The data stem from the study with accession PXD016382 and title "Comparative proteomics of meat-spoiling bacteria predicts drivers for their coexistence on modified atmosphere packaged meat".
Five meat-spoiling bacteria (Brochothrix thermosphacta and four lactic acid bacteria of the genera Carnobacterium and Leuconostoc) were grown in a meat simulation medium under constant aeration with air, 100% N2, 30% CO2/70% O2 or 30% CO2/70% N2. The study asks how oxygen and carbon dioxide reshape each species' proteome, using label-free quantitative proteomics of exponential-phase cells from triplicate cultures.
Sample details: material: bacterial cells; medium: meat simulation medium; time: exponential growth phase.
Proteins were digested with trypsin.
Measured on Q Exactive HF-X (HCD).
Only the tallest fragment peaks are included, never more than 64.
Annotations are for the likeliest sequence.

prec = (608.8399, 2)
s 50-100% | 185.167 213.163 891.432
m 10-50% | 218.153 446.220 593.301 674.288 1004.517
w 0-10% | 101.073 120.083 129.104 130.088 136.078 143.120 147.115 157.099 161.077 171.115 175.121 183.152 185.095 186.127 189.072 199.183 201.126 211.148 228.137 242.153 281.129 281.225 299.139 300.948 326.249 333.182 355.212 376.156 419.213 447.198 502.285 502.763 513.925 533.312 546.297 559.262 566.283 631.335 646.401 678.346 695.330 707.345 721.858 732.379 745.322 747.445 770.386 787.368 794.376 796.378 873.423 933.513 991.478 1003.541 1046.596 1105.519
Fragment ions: 147.12 = y1+ +K, 218.15 = y2+ +A, 333.18 = y3+ +D, 593.30 = y5+ +PY, 707.35 = y6+ +N, 794.38 = y7+ +S, 891.43 = y8+ +P, 446.22 = y8++, 1004.52 = y9+ +I, 502.76 = y9++, 213.16 = b2+ +IV, 326.25 = b3+ +I, 129.10 = y1-H2O+, 130.09 = y1-NH3+, 201.13 = y2-NH3+, 873.42 = y8-H2O+, 185.17 = a2+, 157.10 = internal PS-CO, 183.15 = internal IP-CO, 185.10 = internal PS, 211.15 = internal IP, 281.13 = internal PSN-H2O, 299.14 = internal PSN, 376.16 = internal PYD, 559.26 = internal PSNPY, 674.29 = internal PSNPYD, 136.08 = imm. Y
Best candidate: IVIPSNPYDAK (99%)
PTMs: none
Error: +12.6 ppm
Explained intensity: 78%
Backbone bonds with an ion: 8 of 10
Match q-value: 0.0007
Observed mass: 1215.665 Da
Order not fixed by the main ion series: I1-V2, P7-Y8